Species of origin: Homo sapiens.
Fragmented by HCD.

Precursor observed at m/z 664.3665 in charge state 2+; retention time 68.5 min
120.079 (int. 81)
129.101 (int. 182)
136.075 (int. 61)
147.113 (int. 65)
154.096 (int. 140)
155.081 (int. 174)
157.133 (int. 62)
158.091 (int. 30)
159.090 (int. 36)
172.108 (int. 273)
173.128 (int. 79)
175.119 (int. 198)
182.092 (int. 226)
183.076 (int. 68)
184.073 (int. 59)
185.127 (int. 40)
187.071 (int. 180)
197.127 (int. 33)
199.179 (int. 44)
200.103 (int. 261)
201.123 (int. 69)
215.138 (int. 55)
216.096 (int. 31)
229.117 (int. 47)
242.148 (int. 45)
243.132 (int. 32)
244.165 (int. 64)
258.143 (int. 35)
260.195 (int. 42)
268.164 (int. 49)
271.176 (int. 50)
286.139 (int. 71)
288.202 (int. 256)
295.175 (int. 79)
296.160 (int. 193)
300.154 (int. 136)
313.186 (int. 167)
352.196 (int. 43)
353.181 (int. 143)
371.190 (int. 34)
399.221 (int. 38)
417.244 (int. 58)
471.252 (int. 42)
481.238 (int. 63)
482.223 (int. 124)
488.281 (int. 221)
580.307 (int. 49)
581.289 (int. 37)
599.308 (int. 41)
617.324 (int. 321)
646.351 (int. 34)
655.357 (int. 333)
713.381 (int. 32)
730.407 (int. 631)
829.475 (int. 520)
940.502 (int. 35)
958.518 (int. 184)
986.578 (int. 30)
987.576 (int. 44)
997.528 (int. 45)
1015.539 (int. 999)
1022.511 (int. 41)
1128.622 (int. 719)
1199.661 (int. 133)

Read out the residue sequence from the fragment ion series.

The precursor, m/z 664.3665 with charge state 2+, has neutral mass 1326.718 Da.

The y-ion series, read from the C-terminus, with a start of 19.018 (water plus a proton):
y1 175.119: +156.101 = R
y2 288.202: +113.083 = L/I
y3 417.244: +129.042 = E
y4 488.281: +71.037 = A
y5 617.324: +129.043 = E
y6 730.407: +113.083 = L/I
y7 829.475: +99.068 = V
y8 958.518: +129.043 = E
y9 1015.539: +57.021 = G
y10 1128.622: +113.083 = L/I
y11 1199.661: +71.039 = A
Intact peptide (MH+) less the final y ion: 128.06 = Q

Take a proton (1.007) as the start and read the b series from the N-terminus:
b2 200.103: +199.096 = tentatively A + Q, order unknown
b3 313.186: +113.083 = L/I

Assigned peptide QALGEVIEAELR, theoretical mass 1326.714 Da. The ladders do not distinguish L from I.

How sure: 99%
Annotated peaks:
175.12: y1+
288.20: y2+
417.24: y3+
488.28: y4+
617.32: y5+
730.41: y6+
829.48: y7+
958.52: y8+
1015.54: y9+
1128.62: y10+
1199.66: y11+
200.10: b2+
313.19: b3+
158.09: y1-NH3+
271.18: y2-NH3+
471.25: y4-NH3+
599.31: y5-H2O+
713.38: y6-NH3+
940.50: y8-H2O+
997.53: y9-H2O+
182.09: b2-H2O+
183.08: b2-NH3+
295.18: b3-H2O+
296.16: b3-NH3+
352.20: b4-H2O+
353.18: b4-NH3+
481.24: b5-H2O+
482.22: b5-NH3+
580.31: b6-H2O+
581.29: b6-NH3+
1022.51: b10-H2O+
172.11: a2+
655.36: precursor-H2O++
157.13: internal AL-CO
185.13: internal AL
187.07: internal GE
201.12: internal EV-CO
215.14: internal IE-CO
229.12: internal EV
242.15: internal ALG
243.13: internal IE
286.14: internal GEV
300.15: internal LGE
371.19: internal ALGE
399.22: internal LGEV